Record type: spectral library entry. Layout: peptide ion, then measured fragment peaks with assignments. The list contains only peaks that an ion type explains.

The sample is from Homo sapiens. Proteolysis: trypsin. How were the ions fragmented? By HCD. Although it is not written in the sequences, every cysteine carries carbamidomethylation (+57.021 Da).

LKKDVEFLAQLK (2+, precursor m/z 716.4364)
```text
101.07 Th, 69 <immonium Q>
102.06 Th, 30 <immonium E>
120.08 Th, 43 <immonium F>
129.10 Th, 1000 <y1-H2O>
130.09 Th, 34 <y1-NH3>
147.11 Th, 111 <y1>
242.19 Th, 174 <b2>
260.20 Th, 91 <y2>
313.19 Th, 25 <int LAQ>
370.28 Th, 28 <b3>
388.26 Th, 38 <y3>
459.30 Th, 83 <y4>
485.31 Th, 49 <b4>
572.38 Th, 57 <y5>
584.38 Th, 39 <b5>
587.34 Th, 55 <y10-NH3^2>
595.84 Th, 264 <y10^2>
659.89 Th, 169 <y11^2>
707.43 Th, 28 <parent-H2O^2>
707.92 Th, 34 <parent-NH3^2>
713.42 Th, 32 <b6>
719.45 Th, 106 <y6>
848.49 Th, 148 <y7>
860.49 Th, 26 <b7>
947.56 Th, 116 <y8>
1044.59 Th, 67 <b9>
1062.57 Th, 362 <y9>
```
Conf.: 0.99

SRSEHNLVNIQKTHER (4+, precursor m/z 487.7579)
```text
110.07 Th, 146 <immonium H>
175.12 Th, 141 <y1>
200.14 Th, 146 <int NL-CO>
214.12 Th, 76 <int VN>
221.11 Th, 52 <y3^2>
228.13 Th, 90 <int NL>
242.15 Th, 20 <int IQ>
257.16 Th, 21 <int QK>
262.63 Th, 48 <y4-H2O^2>
271.64 Th, 99 <y4^2>
290.13 Th, 21 <b5-H2O^2>
299.14 Th, 395 <b5^2>
304.16 Th, 93 <y2>
327.20 Th, 79 <int NLV>
335.68 Th, 49 <y5^2>
347.16 Th, 28 <b6-H2O^2>
347.65 Th, 28 <b6-NH3^2>
356.16 Th, 1000 <b6^2>
390.71 Th, 47 <y6-H2O^2>
391.20 Th, 91 <y6-NH3^2>
403.70 Th, 21 <b7-H2O^2>
404.19 Th, 25 <b7-NH3^2>
412.70 Th, 481 <b7^2>
432.22 Th, 58 <a4>
441.22 Th, 274 <y3>
453.72 Th, 30 <b8-NH3^2>
456.26 Th, 72 <y7^2>
460.21 Th, 277 <b4>
462.24 Th, 193 <b8^2>
483.26 Th, 162 <parent-H2O^4>
483.50 Th, 638 <parent-NH3^4>
483.75 Th, 467 <parent-NH3^4 13C>
496.25 Th, 25 <int KTHE>
496.94 Th, 25 <y12^3>
497.27 Th, 35 <y12^3 13C>
503.27 Th, 22 <b13^3>
504.27 Th, 27 <y8-H2O^2>
504.76 Th, 94 <y8-NH3^2>
510.75 Th, 77 <b9-NH3^2>
513.28 Th, 309 <y8^2>
519.26 Th, 630 <b9^2>
524.25 Th, 33 <y4-H2O>
542.27 Th, 550 <y4>
553.80 Th, 35 <y9-H2O^2>
554.30 Th, 81 <y9-NH3^2>
562.81 Th, 443 <y9^2>
567.29 Th, 28 <b10-NH3^2>
569.28 Th, 38 <a5>
575.80 Th, 143 <b10^2>
597.27 Th, 303 <b5>
619.35 Th, 235 <y10^2>
639.83 Th, 53 <b11^2>
653.34 Th, 19 <y5-NH3>
667.87 Th, 44 <y11-NH3^2>
670.36 Th, 398 <y5>
676.37 Th, 226 <y11^2>
711.31 Th, 95 <b6>
780.41 Th, 21 <y6-H2O>
781.40 Th, 47 <y6-NH3>
798.42 Th, 221 <y6>
824.40 Th, 52 <b7>
911.50 Th, 63 <y7>
923.47 Th, 45 <b8>
1025.55 Th, 76 <y8>
1037.52 Th, 36 <b9>
1124.62 Th, 27 <y9>
```
Conf.: 0.99

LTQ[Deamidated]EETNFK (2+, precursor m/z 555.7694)
```text
102.06 Th, 213 <immonium E>
120.08 Th, 161 <immonium F>
129.10 Th, 1000 <y1-H2O>
130.09 Th, 202 <y1-NH3>
147.11 Th, 390 <y1>
187.14 Th, 478 <a2>
197.13 Th, 258 <b2-H2O>
215.14 Th, 298 <b2>
276.17 Th, 28 <y2-H2O>
294.18 Th, 254 <y2>
326.17 Th, 23 <b3-H2O>
391.19 Th, 34 <y3-NH3>
408.22 Th, 91 <y3>
509.27 Th, 162 <y4>
546.77 Th, 30 <parent-H2O^2>
620.30 Th, 26 <y5-H2O>
638.32 Th, 139 <y5>
767.36 Th, 260 <y6>
878.39 Th, 118 <y7-H2O>
896.40 Th, 441 <y7>
997.45 Th, 219 <y8>
```
Conf.: 0.99

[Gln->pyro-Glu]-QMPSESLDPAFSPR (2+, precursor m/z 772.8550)
```text
120.08 Th, 22 <immonium F>
157.10 Th, 51 <int PS-CO>
167.08 Th, 77 <int PS-H2O>
169.10 Th, 11 <int PA>
175.12 Th, 35 <y1>
185.09 Th, 93 <int PS>
199.07 Th, 13 <int SE-H2O>
217.08 Th, 16 <int SE>
243.08 Th, 10 <b2>
255.15 Th, 19 <y2-NH3>
272.17 Th, 102 <y2>
296.12 Th, 170 <int PSE-H2O>
304.11 Th, 13 <int SES>
314.13 Th, 137 <int PSE>
340.13 Th, 84 <b3>
342.18 Th, 10 <y3-NH3>
359.20 Th, 271 <y3>
401.17 Th, 125 <int PSES>
403.20 Th, 11 <int PAFS>
409.15 Th, 55 <b4-H2O>
427.17 Th, 38 <b4>
445.19 Th, 14 <int ESLD>
506.27 Th, 51 <y4>
538.20 Th, 68 <b5-H2O>
556.21 Th, 29 <b5>
577.31 Th, 23 <y5>
625.23 Th, 50 <b6-H2O>
629.28 Th, 179 <int PSESLD>
642.82 Th, 38 <y12-H2O^2>
651.82 Th, 128 <y12^2>
656.35 Th, 11 <y6-H2O>
674.36 Th, 1000 <y6>
789.39 Th, 247 <y7>
853.33 Th, 10 <b8-H2O>
902.47 Th, 133 <y8>
971.50 Th, 13 <y9-H2O>
989.51 Th, 277 <y9>
1100.54 Th, 15 <y10-H2O>
1118.55 Th, 66 <y10>
1187.57 Th, 15 <y11-H2O>
1205.58 Th, 68 <y11>
```
Conf.: 0.99